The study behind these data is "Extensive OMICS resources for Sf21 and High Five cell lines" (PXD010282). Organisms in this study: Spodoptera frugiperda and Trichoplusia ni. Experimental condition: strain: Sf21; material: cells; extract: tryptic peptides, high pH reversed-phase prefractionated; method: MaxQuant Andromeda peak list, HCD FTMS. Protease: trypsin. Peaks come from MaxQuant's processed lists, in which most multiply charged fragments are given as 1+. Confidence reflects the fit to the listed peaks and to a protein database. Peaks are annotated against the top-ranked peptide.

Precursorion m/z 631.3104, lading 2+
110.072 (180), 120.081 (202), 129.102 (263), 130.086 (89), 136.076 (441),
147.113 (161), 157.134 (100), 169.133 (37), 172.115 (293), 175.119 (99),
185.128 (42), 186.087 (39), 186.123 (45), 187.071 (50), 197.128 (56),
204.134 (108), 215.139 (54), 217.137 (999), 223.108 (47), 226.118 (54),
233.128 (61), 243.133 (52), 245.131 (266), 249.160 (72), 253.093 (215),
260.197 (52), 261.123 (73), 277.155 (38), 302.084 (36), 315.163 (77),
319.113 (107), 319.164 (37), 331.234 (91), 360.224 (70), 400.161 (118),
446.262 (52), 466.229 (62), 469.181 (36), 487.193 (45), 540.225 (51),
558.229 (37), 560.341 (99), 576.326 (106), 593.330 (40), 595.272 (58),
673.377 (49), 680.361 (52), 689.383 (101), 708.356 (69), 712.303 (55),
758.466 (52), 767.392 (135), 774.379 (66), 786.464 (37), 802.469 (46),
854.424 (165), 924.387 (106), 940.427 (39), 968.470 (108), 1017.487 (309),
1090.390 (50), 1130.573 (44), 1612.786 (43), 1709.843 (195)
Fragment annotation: {"147.113": "y1", "260.197": "y2", "331.234": "y3", "446.262": "y4", "593.330": "y5", "680.361": "y6", "767.392": "y7", "854.424": "y8", "1017.487": "y9", "1130.573": "y10", "245.131": "b2", "129.102": "y1-H2O", "130.086": "y1-NH3", "217.137": "a2", "157.134": "int AL-CO", "185.128": "int AL", "187.071": "int DA", "249.160": "int LY-CO", "277.155": "int LY", "120.081": "imm F", "136.076": "imm Y"}
Peptide candidates:
1) MLYSSSFDALK | high
Modified residues: none; Chemical formula: C57H88N12O18S; Monoisotopic mass: 1260.6060 Da; Explained intensity: 52%; Backbone bonds with an ion: 10 of 10; Residues the ladder does not order: none